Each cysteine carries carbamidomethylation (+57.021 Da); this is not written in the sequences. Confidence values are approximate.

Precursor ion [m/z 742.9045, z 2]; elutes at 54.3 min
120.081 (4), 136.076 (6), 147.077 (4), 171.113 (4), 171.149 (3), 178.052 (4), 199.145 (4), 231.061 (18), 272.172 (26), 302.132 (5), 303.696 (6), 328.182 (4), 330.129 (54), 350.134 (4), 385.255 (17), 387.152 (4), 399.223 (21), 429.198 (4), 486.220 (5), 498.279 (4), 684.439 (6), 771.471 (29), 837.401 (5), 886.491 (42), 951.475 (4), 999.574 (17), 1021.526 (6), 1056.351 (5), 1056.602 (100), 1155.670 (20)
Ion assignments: 171.113 [internal GL]; 171.149 [internal VV-CO]; 199.145 [internal VV]; 231.061 [b_2]; 272.172 [y_2]; 302.132 [a_3]; 330.129 [b_3]; 385.255 [y_3]; 429.198 [b_4]; 486.220 [b_5]; 684.439 [y_6]; 771.471 [y_7]; 886.491 [y_8]; 999.574 [y_9]; 1056.602 [y_10]; 1155.670 [y_11]
Match: DDVVGLDSSVILPR
Match probability: 99%
Chemical formula: C64H109N17O23 | Monoisotopic mass: 1483.7882 Da | Mass error: +4.2 ppm | Bond coverage: 9 of 13 | Protein's organism: Amycolatopsis mediterranei | Observed mass: 1483.794 Da | Residues the ladder does not order: S9-I11, P13-R14

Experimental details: The sample is from Amycolatopsis mediterranei S699. Sample conditions: material: cells. The protein sample was treated with trypsin for digestion. Run on Q Exactive.